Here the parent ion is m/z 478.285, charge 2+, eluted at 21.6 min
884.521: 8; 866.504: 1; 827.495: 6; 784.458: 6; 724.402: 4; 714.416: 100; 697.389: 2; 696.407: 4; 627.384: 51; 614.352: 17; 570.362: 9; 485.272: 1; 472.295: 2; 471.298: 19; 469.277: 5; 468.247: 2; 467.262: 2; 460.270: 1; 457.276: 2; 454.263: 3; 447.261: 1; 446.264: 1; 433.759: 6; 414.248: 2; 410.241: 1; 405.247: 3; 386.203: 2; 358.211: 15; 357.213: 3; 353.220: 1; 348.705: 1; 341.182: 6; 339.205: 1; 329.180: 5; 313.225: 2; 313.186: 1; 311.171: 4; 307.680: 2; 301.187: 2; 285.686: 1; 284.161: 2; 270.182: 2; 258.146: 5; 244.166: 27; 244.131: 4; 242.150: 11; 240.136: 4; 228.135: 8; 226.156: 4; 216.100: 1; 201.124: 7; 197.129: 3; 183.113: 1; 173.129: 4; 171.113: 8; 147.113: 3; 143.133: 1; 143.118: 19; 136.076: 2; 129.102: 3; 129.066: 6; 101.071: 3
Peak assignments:
y7	714.416
y6	627.384
y2	244.166
y4	471.298
y3	358.211
b3	242.150
y5	570.362
y9	884.521
LS internal	201.124
y9-H2O^2	433.759
y3-NH3	341.182
b2	129.066
y8	827.495
b4	329.180
precursor-H2O^2	469.277
GLS internal	258.146
SGV internal	244.131
GLS-H2O internal	240.136
y2-H2O	226.156
b4-H2O	311.171
y7-H2O	696.407
LS-CO internal	173.129
y1	147.113
LSGV internal	357.213
y8-H2O^2	405.247
y1-H2O	129.102
y4-NH3	454.263
a2	101.071
y7-NH3	697.389
y8^2	414.248
b6-H2O	467.262
b5	386.203
GVL internal	270.182
a6	457.276
a4	301.187
y7-H2O^2	348.705
b6	485.272
y9-H2O	866.504
y5^2	285.686
LS-H2O internal	183.113
Ranked matches:
* AGLSGVLNPK (0.99)
Matched intensity: 79%
Bond coverage: 9 of 9
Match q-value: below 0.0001
Protein match: A-type ATP synthase subunit I (atpI, Q6LYF2)
Location: 84-93
Residues the ladder does not order: none
Probable co-eluting peptide: AVGIPAAIDK (2+, m/z 477.79): b2 171.113, b3 228.135, y4 446.264, y6 614.352, y8 784.458

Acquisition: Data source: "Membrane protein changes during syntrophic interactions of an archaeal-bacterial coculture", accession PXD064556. The study's record names Nitratidesulfovibrio vulgaris str. Hildenborough and Methanococcus maripaludis S2. Sample details: treatment: monoculture; material: whole cells; medium: CCMA medium, anaerobic, 37 °C; time: stationary phase. Enzymatic digestion was performed using trypsin. For these measurements the instrument was Orbitrap Exploris 480 and fragmentation was done by HCD.